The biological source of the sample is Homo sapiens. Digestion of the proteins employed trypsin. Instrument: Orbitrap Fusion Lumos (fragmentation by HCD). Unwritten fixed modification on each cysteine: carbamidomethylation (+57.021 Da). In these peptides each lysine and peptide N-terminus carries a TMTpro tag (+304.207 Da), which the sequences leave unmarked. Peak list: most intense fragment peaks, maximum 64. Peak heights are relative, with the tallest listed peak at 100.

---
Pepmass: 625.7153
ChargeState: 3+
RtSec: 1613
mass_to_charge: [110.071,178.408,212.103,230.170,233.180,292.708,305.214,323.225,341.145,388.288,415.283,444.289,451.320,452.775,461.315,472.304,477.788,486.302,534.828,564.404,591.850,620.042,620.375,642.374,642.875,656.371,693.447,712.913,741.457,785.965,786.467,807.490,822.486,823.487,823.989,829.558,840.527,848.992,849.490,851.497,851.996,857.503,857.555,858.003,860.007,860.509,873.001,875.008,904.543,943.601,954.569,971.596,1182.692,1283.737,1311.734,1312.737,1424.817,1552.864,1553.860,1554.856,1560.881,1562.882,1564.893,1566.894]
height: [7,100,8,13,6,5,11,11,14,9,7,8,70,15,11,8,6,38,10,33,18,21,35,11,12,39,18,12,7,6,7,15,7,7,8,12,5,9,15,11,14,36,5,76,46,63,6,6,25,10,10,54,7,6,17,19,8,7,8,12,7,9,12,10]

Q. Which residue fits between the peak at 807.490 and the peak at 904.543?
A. Peak-to-peak difference 97.053; matches proline (P), residue mass 97.053.

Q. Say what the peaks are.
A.
intact tag	305.214
internal-PNE	341.145
y1	451.320
y5++	452.775
b1	461.315
b6-NH3++	477.788
b6++	486.302
b7++	534.828
y2	564.404
b8++	591.850
precursor-NH3+++	620.042
precursor-NH3+++ 13C	620.375
b9++	656.371
y3	693.447
b10++	712.913
b4-NH3	741.457
y4	807.490
a5	829.558
b5-NH3	840.527
b5	857.555
y5	904.543
a6	943.601
b6-NH3	954.569
b6	971.596
b8	1182.692
a9	1283.737
b9	1311.734
b9 13C	1312.737
b10	1424.817

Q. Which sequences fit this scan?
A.
- RPISVNPNEIK: strong
- RKCEELK: very weak

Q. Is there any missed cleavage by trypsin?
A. No.

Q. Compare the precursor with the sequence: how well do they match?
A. The theoretical m/z is 625.7151, which gives an error of +0.3 ppm.